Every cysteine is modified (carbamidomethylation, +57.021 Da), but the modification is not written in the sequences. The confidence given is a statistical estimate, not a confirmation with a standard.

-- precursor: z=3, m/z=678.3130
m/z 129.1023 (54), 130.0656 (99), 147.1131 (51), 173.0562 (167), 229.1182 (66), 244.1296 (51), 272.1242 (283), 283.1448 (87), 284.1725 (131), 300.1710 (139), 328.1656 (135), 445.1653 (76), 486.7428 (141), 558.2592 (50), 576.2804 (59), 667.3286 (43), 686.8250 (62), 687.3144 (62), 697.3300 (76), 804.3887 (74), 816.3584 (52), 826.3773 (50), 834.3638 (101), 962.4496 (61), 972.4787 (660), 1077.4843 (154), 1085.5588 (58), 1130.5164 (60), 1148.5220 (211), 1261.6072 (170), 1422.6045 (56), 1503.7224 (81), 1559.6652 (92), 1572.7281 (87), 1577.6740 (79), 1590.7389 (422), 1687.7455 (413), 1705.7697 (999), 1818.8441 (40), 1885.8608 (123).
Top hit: [Formyl]-WLDSNQLADKEEYEHK
Match confidence: 45%
Competing matches: WLDS[Formyl]NQLADKEEYEHK (35%); anything else (20%)
The site of the modification is ambiguous.
Observed mass: 2031.917 Da
Peaks accounted for under the best match: 129.1023: y1-H2O, 147.1131: y1, 229.1182: int. LD, 244.1296: int. DK, 284.1725: y2, 300.1710: a2, 328.1656: b2, 445.1653: int. DSNQ, 576.2804: y4, 686.8250: y11-NH3++, 687.3144: y5-H2O, 816.3584: y6-H2O, 834.3638: y6, 962.4496: y7, 1077.4843: y8, 1130.5164: y9-H2O, 1148.5220: y9, 1261.6072: y10, 1503.7224: y12, 1572.7281: y13-H2O, 1590.7389: y13, 1687.7455: y14-H2O, 1705.7697: y14, 1818.8441: y15

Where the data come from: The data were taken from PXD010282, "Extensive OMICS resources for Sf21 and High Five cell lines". Organisms in this study: Spodoptera frugiperda and Trichoplusia ni. Sample conditions: strain: High Five; material: cells; extract: tryptic peptides, high pH reversed-phase prefractionated; method: MaxQuant Andromeda peak list, HCD FTMS. Digested with trypsin. Fragment m/z values are singly charged equivalents where a charge could be assigned, and as recorded otherwise.